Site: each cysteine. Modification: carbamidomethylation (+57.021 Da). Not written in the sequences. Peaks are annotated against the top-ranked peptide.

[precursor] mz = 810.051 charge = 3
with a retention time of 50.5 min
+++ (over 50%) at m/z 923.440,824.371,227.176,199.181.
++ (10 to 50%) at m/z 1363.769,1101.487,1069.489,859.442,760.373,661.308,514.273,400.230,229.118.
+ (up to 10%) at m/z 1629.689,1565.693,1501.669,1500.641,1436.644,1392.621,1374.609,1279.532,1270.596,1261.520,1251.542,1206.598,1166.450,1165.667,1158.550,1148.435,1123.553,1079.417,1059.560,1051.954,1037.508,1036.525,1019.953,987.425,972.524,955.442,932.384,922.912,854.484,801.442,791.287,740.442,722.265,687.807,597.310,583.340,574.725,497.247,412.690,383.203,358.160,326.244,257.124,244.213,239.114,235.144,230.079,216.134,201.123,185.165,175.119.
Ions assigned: 175.119 y1 +R, 400.230 y3 +PQ, 514.273 y4 +N, 661.308 y5 +M(ox), 824.371 y6 +Y, 412.690 y6(2+), 923.440 y7 +V, 1036.525 y8 +I, 1123.553 y9 +S, 1270.596 y10 +M(ox), 1500.641 y12 +DD, 1629.689 y13 +E, 922.912 y15(2+) +SK, 987.425 y16(2+) +E, 1051.954 y17(2+) +E, 1101.487 y18(2+) +V, 227.176 b2 +LI, 326.244 b3 +V, 1158.550 b10, 1392.621 b12 +M(ox)S, 383.203 y3-17, 497.247 y4-17, 597.310 y5-64, 760.373 y6-64, 859.442 y7-64, 972.524 y8-64, 1059.560 y9-64, 1206.598 y10-64, 1436.644 y12-64, 1565.693 y13-64, 1019.953 y17-64(2+), 1069.489 y18-64(2+), 1374.609 b12-18, 687.807 b12-18(2+), 199.181 a2, 201.123 internal SI, 216.134 internal SK, 229.118 internal VE, 358.160 internal VEE
First choice: LIVEESKEDDM(ox)SIVYM(ox)NPQR
Estimated confidence: firm
Calculated mass: 2427.1298 Da | Explained intensity: 82% | Bonds covered: 15 of 19 | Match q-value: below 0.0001 | From protein: Cdc48-like protein, putative (EHI_176970, C4LY22) | Residues: 26-45 | Neutral mass: 2427.131 Da | Residues whose order the peaks leave open: S6-K7, P18-Q19

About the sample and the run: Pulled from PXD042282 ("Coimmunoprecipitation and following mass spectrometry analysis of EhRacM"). The biological material was derived from Entamoeba histolytica HM-1:IMSS. Experimental condition: strain: HM-1:IMSS; material: trophozoites; genotype: empty vector (pEhEx-HA mock); treatment: DSP crosslinking; medium: BIS medium; extract: anti-HA co-immunoprecipitation eluate. Enzyme used for proteolysis: trypsin. Mass spectrometer: Orbitrap Fusion Lumos.